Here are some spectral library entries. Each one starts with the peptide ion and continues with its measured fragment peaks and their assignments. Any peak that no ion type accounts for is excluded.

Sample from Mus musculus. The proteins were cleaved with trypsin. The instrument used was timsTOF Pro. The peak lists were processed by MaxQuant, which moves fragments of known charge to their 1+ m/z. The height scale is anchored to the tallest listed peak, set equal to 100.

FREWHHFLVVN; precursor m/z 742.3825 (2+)
459.293 1 internal-FLVV
619.292 2 b4
728.363 2 a5
728.406 4 y6
756.355 12 b5
893.411 12 b6
1040.481 22 b7
1125.573 7 a8
1153.565 27 b8
1224.633 3 a9
1252.637 34 b9
1333.680 2 b10-H2O
1351.704 18 b10
1483.755 100 precursor
Reliability: 99%

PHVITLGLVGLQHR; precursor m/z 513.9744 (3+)
235.117 29 b2
305.678 6 y5²⁺
312.183 7 y2
440.237 8 y3
447.265 6 b4
553.320 9 y4
593.315 17 y5-NH3
610.341 100 y5
643.391 7 b6-H2O
653.400 7 y12²⁺
709.410 58 y6
718.425 33 b7
831.507 13 b8
Reliability: 99%

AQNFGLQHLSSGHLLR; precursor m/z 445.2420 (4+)
251.149 13 internal-HL
271.175 7 y2-NH3
288.202 14 y2
340.529 5 y9³⁺
385.215 7 y7²⁺
401.287 13 y3
595.367 11 y5
682.397 35 y6
752.405 6 y7-NH3
769.430 100 y7
882.514 47 y8
1019.572 45 y9
1130.601 23 y10-NH3
1300.711 8 y12-NH3
1317.734 10 y12
1464.810 8 y13
Reliability: 99%